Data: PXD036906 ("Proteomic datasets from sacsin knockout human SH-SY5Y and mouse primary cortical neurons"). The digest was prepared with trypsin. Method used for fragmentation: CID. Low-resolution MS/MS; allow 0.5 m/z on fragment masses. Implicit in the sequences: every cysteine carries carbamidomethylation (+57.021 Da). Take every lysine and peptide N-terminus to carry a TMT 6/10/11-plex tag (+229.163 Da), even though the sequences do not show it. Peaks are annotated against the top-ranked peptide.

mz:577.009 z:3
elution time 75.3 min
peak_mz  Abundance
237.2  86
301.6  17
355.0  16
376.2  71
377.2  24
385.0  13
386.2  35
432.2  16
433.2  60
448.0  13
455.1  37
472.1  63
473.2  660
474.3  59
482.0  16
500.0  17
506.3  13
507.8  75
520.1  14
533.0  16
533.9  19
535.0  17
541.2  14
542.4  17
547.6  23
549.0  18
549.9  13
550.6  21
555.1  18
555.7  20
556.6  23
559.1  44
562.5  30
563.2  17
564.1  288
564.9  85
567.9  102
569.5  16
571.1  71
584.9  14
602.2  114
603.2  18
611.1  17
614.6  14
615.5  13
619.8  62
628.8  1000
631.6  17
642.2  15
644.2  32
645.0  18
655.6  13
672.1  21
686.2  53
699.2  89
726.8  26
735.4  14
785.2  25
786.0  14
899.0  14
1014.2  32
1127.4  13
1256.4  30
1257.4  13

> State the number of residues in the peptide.
Residues: 11.

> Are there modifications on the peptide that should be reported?
No, none.

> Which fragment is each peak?
628.8 b9++, 473.2 y2, 564.1 b8++, 602.2 y3, 237.2 y2++, 507.8 b7++, 376.2 y1, 472.1 b2, 619.8 b9-H2O++, 474.3 y2 isotope, 686.2 y10++, 644.2 a4, 1014.2 b7, 1256.4 b9, 785.2 b5, 377.2 y1 isotope, 672.1 b4, 603.2 y3 isotope, 786.0 b5 isotope

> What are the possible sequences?
ELVTLNDLEPK 99%

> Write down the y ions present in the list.
y1, y2, y3 and y10.

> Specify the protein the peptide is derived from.
Galactosylgalactosylxylosylprotein 3-beta-glucuronosyltransferase 1 (B3gat1, Q9CW73), residues 290 to 300; number of other genes with the same peptide: 1.

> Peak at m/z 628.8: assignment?
Peak at m/z 628.8, assigned b9++: the first 9 residues (ELVTLNDLE), charge 2+.

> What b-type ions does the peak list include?
b2, b4, b5, b7, b8 and b9.